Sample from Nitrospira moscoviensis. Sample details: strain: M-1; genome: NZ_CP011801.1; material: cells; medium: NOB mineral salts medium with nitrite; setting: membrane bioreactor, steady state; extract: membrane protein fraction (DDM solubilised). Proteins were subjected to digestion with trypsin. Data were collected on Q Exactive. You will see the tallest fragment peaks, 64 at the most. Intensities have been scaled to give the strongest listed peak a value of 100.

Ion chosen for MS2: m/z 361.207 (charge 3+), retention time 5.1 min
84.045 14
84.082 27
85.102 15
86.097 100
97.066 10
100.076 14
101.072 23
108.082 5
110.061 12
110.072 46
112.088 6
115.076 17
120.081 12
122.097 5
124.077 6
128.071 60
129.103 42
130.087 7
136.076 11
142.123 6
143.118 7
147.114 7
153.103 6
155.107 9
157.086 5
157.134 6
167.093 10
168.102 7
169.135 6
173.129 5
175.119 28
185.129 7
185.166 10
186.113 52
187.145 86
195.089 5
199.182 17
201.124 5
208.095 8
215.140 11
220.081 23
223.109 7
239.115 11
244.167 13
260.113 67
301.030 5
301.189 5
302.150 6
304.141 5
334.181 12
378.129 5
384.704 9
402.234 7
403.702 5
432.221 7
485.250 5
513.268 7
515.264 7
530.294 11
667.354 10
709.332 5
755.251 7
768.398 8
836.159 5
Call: TLVTHQTGPK, almost certain
Intensity explained: 45%
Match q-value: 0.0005
Residues whose order the peaks leave open: T1-L2
Peak identities:
* 86.097 = L/I immonium
* 187.145 = a2
* 110.072 = H immonium
* 129.103 = y1-18
* 84.082 = K-17 immonium
* 101.072 = Q immonium
* 84.045 = Q-17 immonium
* 244.167 = y2
* 334.181 = y6^2+
* 530.294 = y5
* 215.140 = b2
* 667.354 = y6
* 384.704 = y7^2+
* 768.398 = y7
* 402.234 = y4
* 130.087 = y1-17
* 513.268 = y5-17
* 147.114 = y1
* 301.189 = y3